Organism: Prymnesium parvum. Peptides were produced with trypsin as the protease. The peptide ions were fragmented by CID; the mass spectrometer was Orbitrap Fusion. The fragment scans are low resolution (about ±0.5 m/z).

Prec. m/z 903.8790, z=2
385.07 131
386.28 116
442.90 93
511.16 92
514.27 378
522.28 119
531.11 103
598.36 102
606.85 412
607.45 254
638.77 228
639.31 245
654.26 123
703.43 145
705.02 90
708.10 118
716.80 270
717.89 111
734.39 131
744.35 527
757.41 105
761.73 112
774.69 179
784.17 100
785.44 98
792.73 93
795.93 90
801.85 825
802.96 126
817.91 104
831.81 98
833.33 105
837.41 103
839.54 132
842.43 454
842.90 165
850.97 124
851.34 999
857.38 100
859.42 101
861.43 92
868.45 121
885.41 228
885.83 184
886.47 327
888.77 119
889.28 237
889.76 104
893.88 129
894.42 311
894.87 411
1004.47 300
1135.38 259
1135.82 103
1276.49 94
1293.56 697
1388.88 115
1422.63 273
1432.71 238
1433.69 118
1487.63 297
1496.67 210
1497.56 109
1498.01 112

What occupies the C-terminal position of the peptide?
Serine (S).

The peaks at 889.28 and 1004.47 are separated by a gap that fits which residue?
Taking the difference yields 115.19, in agreement with aspartate (D), residue mass 115.03.

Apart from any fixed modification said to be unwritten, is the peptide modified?
No, none to report.

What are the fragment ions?
m/z 703.43: y6
m/z 889.28: y8 +GE
m/z 1004.47: y9 +D
m/z 1135.38: y10 +M
m/z 1293.56: y12 +GT
m/z 1422.63: y13 +E
m/z 868.45: y16^2 +GQQ
m/z 385.07: b4
m/z 514.27: b5 +E
m/z 1487.63: b14
m/z 744.35: b14^2
m/z 801.85: b15^2 +D
m/z 851.34: b16^2 +V
m/z 654.26: b7-H2O
m/z 785.44: b8-H2O
m/z 894.87: p-H2O^2

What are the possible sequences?
AGQQEGTMDGEHFVDVS [very strong]

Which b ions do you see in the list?
b4, b5, b14, b15 and b16.

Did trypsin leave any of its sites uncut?
It has none.

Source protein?
N-acetyltransferase domain-containing protein (AB1Y20_011064, A0AB34INI8), residues 197 to 213.

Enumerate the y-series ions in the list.
y6, y8, y9, y10, y12, y13 and y16.